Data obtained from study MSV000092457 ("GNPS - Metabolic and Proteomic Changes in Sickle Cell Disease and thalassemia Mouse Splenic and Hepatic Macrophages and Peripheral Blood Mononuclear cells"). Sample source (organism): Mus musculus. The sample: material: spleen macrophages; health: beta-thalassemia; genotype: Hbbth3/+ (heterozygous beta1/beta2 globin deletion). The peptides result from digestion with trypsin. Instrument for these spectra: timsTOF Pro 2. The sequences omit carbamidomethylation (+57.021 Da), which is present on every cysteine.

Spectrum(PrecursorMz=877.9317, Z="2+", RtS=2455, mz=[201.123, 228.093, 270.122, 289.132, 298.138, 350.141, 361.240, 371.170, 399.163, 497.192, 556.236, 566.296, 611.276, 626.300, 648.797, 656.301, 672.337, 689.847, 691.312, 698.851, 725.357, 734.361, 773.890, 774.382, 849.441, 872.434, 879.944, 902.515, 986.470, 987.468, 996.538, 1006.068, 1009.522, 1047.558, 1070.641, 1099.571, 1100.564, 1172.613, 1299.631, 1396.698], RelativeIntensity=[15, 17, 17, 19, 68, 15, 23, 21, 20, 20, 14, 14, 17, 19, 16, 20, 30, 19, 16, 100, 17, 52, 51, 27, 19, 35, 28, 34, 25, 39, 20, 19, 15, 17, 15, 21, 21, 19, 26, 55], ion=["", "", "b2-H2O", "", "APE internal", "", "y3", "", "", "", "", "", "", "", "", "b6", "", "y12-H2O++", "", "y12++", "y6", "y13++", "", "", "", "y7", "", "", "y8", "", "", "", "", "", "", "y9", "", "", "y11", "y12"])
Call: WTAPEAINFGCFTIK [0.99]
Elemental formula: C82H119N19O22S; Error: -0.5 ppm; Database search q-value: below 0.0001; From protein: Tyrosine-protein kinase Lyn (Lyn, P25911); Residues: 409-423; Organism: Mus musculus; Observed mass: 1753.849 Da; Residues whose order the peaks leave open: W1-T2, E5-A6, G10-F12, T13-K15